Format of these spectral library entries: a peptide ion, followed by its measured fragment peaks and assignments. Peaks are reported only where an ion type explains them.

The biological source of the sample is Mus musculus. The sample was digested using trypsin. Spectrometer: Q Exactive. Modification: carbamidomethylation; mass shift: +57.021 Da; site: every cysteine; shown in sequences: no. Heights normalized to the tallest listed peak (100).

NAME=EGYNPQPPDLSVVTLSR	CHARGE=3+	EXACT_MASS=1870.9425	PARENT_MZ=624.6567
Product m/z;int [%];annotation
136.076;39.1;imm(Y)
173.129;39.9;internal LS-CO
175.119;11.4;y1+
201.124;20.0;internal LS
213.087;8.1;internal PD
226.119;19.2;internal PQ
278.115;17.9;internal YN
310.140;46.0;internal PPD
423.224;12.1;internal PPDL
476.283;72.5;y4+
575.353;100.0;y5+
583.334;11.1;y11-H2O++
592.339;69.1;y11++
609.329;11.2;internal PPDLSV
672.262;13.9;b6-NH3+
674.421;35.0;y6+
689.290;35.9;b6+
761.455;69.1;y7+
874.539;34.8;y8+
989.572;17.4;y9+
1086.618;19.4;y10+
1183.667;28.9;y11+
$$$$
Assignment confidence: near certain

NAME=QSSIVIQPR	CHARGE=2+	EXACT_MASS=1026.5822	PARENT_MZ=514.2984
Product m/z;int [%];annotation
158.093;2.5;y1-NH3+
173.129;9.8;internal SI-CO
175.119;10.6;y1+
185.165;8.6;internal IV-CO
188.103;6.0;a2+
198.088;16.2;b2-H2O+
199.072;5.5;b2-NH3+
201.124;3.6;internal SI
213.160;4.1;internal IV
216.098;7.8;b2+
242.150;2.9;internal IQ
255.145;21.3;y2-NH3+
272.172;24.2;y2+
285.119;11.7;b3-H2O+
300.193;4.8;internal SIV
303.131;3.2;b3+
341.219;5.4;internal VIQ
382.220;3.0;y3-H2O+
383.204;4.8;y3-NH3+
387.224;2.5;internal SSIV
398.203;7.5;b4-H2O+
399.187;11.9;b4-NH3+
400.230;21.6;y3+
496.288;8.0;y4-NH3+
497.271;6.6;b5-H2O+
505.294;27.2;precursor-H2O++
595.357;1.2;y5-NH3+
612.383;100.0;y5+
725.467;23.5;y6+
794.492;1.2;y7-H2O+
812.499;70.4;y7+
881.518;3.9;y8-H2O+
899.531;20.0;y8+
$$$$
Assignment confidence: near certain

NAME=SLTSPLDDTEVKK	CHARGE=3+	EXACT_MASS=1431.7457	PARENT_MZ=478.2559
Product m/z;int [%];annotation
130.087;9.8;y1-NH3+
147.113;10.8;y1+
157.098;3.5;internal SP-CO
161.092;7.7;internal TS-CO
173.129;100.0;a2+
183.149;23.9;internal PL-CO
185.092;3.4;internal SP
189.087;7.1;internal TS
201.124;15.8;b2+
211.145;6.7;internal PL
275.208;15.2;y2+
326.171;14.7;internal PLD
371.193;3.6;b4-H2O+
374.277;10.6;y3+
441.198;10.3;internal PLDD
461.151;2.9;internal DDTE
503.322;4.0;y4+
513.780;3.3;y9-H2O++
522.783;59.5;y9++
566.299;3.6;y10++
604.367;10.1;y5+
671.291;4.1;internal PLDDTE
719.395;10.3;y6+
816.413;2.8;y7-H2O+
834.420;39.4;y7+
947.504;22.6;y8+
1044.559;22.9;y9+
$$$$
Assignment confidence: near certain